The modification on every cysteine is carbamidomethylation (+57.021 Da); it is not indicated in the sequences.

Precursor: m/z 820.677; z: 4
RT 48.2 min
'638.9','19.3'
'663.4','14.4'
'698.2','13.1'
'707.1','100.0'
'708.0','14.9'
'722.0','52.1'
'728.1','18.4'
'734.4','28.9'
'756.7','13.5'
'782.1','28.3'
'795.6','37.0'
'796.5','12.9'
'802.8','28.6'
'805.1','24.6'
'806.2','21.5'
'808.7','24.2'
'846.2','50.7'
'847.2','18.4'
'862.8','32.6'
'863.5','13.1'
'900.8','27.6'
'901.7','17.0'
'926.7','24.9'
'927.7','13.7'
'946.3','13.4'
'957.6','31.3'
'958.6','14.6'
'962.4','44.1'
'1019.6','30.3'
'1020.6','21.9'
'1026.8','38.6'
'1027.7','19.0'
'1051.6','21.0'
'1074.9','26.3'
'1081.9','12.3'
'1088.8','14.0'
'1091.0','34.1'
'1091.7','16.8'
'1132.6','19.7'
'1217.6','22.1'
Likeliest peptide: KGFIPVNDKFETNVPNIYAIGDIATSHYR
Conf.: fairly confident, 90%
Monoisotopic mass: 3278.6724 Da | Backbone bonds with an ion: 10 of 28 | Taxon: Staphylococcus aureus | Observed mass: 3278.679 Da
Fragment annotation: 663.4 is y5+, 734.4 is y6+ +A, 962.4 is y8+ +DI, 1019.6 is y9+ +G, 1132.6 is y10+ +I, 846.2 is y15++, 1051.6 is y28+++, 756.7 is b7+, 795.6 is b14++, 957.6 is b17++ +PNI, 1074.9 is b19++ +YA, 1217.6 is b22++ +IGD, 1020.6 is y9+ isotope

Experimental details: The biological source of the sample is Staphylococcus aureus. The sample: genotype: wild type; treatment: albumin bait; extract: albumin pull-down. Digestion protease: trypsin. Precursors were fragmented using CID; instrument: LTQ Orbitrap Elite. Fragments were measured at unit resolution, so match them within 0.5 m/z.